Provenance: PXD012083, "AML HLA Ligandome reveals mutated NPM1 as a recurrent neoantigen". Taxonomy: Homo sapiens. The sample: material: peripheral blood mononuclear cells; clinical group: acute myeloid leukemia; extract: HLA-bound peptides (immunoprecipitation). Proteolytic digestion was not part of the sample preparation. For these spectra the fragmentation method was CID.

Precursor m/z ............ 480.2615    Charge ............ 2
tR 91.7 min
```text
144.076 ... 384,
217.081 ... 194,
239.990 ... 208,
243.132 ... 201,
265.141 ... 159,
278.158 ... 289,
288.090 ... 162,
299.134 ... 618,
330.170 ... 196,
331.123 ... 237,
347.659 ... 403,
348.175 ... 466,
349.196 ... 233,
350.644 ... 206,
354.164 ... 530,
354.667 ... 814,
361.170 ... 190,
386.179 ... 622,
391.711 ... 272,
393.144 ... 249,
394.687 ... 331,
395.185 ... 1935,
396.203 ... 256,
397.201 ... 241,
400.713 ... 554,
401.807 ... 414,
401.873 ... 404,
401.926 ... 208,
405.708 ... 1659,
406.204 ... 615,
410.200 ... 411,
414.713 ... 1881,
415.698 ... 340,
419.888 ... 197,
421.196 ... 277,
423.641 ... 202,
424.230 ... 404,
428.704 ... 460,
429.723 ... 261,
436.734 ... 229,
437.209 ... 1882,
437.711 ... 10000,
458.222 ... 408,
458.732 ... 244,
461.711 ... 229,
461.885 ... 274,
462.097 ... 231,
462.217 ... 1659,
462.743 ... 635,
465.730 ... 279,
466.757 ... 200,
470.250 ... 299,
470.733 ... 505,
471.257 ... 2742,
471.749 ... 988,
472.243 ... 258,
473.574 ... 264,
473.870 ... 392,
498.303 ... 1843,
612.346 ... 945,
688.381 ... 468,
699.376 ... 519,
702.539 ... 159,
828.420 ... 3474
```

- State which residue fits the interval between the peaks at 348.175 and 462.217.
  The gap equals 114.042 and corresponds to asparagine (N), which has a residue mass of 114.043.

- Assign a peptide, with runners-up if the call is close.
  {"DRLINSEL": 0.99}

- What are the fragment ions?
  {"828.42": "b7", "471.26": "parent-H2O^2", "414.71": "b7^2", "498.30": "b4", "405.71": "b7-H2O^2", "462.22": "y4", "471.75": "parent-NH3^2", "612.35": "b5", "406.20": "b7-NH3^2", "699.38": "b6", "688.38": "y6", "348.18": "y3", "331.12": "int. NSE", "243.13": "y2-H2O", "330.17": "y3-H2O"}

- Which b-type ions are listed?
  b4, b5, b6 and b7.

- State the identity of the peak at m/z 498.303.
  m/z 498.303 = b4; the first 4 residues (DRLI), charge 1+.

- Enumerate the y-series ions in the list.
  y3, y4 and y6.